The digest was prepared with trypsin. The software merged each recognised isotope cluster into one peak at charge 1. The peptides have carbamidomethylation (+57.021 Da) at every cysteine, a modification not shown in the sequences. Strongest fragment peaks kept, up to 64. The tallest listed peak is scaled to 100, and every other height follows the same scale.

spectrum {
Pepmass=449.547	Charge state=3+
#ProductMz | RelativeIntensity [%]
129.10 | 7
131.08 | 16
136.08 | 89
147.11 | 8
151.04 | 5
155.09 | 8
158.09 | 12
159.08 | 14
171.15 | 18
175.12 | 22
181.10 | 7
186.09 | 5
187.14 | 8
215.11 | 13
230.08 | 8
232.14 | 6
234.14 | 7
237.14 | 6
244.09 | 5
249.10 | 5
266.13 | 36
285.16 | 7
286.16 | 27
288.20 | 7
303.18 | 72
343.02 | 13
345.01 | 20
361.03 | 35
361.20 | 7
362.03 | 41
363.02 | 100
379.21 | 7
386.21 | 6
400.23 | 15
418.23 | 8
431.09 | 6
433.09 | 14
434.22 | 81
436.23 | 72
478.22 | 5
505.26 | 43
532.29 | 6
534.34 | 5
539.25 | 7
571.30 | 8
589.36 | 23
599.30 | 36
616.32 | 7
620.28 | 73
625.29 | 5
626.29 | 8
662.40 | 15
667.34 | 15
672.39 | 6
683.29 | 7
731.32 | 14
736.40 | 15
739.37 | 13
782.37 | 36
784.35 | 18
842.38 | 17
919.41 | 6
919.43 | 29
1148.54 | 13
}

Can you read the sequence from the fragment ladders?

Precursor (3+) at m/z 449.547: neutral mass 1345.619 Da.

From the C-terminus, the y series, with water plus one proton (19.018) as its origin:
y1 175.12: +156.10 = R
y2 232.14: +57.02 = G
y3 303.18: +71.04 = A
y4 434.22: +131.04 = M
y5 505.26: +71.04 = A
y6 620.28: +115.02 = D
What remains between the final y ion and the whole peptide (MH+)? 726.35 = a gap (residues unknown)

b ladder (N-terminus first), start = proton (1.007):
b2 266.13: +265.12 = a gap consistent with H + Q
b3 379.21: +113.08 = L/I
b4 436.23: +57.02 = G
b5 599.30: +163.07 = Y
b7 842.38: +243.08 = a gap consistent with D + Q, or E + N

Between the cleavages of b 599.30 and y 620.28, by the precursor mass: 128.05 = Q

The steps fix <265.12>LGYQDAMAGR, where a mass stands for residues that they leave open. I and L are not distinguished.

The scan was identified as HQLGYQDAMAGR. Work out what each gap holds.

265.12: HQ, 265.117 by calculation
The peptide's calculated mass is 1345.620 Da.

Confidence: secure
Annotated peaks: Imm-Y 136.08; y1-NH3 158.09; y1 175.12; y2-NH3 215.11; y2 232.14; QD internal 244.09; b2-NH3 249.10; b2 266.13; y3 303.18; b3-H2O 361.20; b3 379.21; y4 434.22; b4 436.23; y5 505.26; a5 571.30; b5 599.30; y6 620.28; y7-NH3 731.32; b7 842.38